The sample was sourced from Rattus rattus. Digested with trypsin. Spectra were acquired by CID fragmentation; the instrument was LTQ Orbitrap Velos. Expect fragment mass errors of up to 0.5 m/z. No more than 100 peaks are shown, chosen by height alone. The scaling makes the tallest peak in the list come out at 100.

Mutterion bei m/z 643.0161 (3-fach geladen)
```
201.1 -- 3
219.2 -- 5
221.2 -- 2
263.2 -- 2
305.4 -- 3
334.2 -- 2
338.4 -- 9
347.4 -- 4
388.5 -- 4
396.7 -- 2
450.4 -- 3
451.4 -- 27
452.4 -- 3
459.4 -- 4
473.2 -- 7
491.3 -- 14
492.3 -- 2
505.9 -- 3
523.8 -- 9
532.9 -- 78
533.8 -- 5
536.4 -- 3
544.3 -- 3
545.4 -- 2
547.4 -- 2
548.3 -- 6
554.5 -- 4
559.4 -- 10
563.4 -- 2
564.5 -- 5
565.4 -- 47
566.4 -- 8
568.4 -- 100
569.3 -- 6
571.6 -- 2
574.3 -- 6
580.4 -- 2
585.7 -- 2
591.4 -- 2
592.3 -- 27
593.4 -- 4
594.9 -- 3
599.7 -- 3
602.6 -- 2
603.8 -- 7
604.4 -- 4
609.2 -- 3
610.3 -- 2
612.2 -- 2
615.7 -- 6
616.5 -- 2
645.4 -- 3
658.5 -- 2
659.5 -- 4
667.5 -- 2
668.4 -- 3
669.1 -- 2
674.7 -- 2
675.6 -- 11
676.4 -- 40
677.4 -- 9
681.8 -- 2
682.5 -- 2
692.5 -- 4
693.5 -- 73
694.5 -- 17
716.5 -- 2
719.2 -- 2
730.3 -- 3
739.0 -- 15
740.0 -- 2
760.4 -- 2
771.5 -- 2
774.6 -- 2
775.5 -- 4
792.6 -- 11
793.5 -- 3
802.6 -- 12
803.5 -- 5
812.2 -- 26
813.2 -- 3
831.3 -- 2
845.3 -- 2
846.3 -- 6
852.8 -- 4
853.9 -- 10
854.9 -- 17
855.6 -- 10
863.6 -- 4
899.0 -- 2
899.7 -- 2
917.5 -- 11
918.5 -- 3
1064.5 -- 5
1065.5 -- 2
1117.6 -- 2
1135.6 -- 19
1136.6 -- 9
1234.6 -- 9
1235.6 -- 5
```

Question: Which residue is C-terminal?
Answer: Lysine [K].

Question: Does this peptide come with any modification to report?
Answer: Yes, this peptide has an iTRAQ 8-plex tag on the N-terminus, oxidation on M7 and an iTRAQ 8-plex tag on K12.

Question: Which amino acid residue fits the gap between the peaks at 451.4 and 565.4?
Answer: That is a gap of 114.0, so it matches asparagine (N) (residue mass 114.0).

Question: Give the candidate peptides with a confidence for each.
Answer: [iTRAQ8plex]-GETPLDM[Oxidation]AVQNK[iTRAQ8plex]
Certainty: 99%

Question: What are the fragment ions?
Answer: 451.4 y1; 452.4 y1 13C; 491.3 b2; 492.3 b2 13C; 505.9 y6++; 523.8 b7-H2O++; 532.9 b7++; 547.4 y2-H2O; 548.3 y2-NH3; 559.4 b8-H2O++; 563.4 y7++; 565.4 y2; 566.4 y2 13C; 568.4 b8++; 592.3 b3; 593.4 b3 13C; 668.4 y9++; 676.4 y3-NH3; 677.4 y3-NH3 13C; 693.5 y3; 694.5 y3 13C; 739.0 b11++; 775.5 y4-NH3; 792.6 y4; 793.5 y4 13C; 802.6 b5; 803.5 b5 13C; 863.6 y5; 917.5 b6; 918.5 b6 13C; 1064.5 b7; 1065.5 b7 13C; 1135.6 b8; 1136.6 b8 13C; 1234.6 b9; 1235.6 b9 13C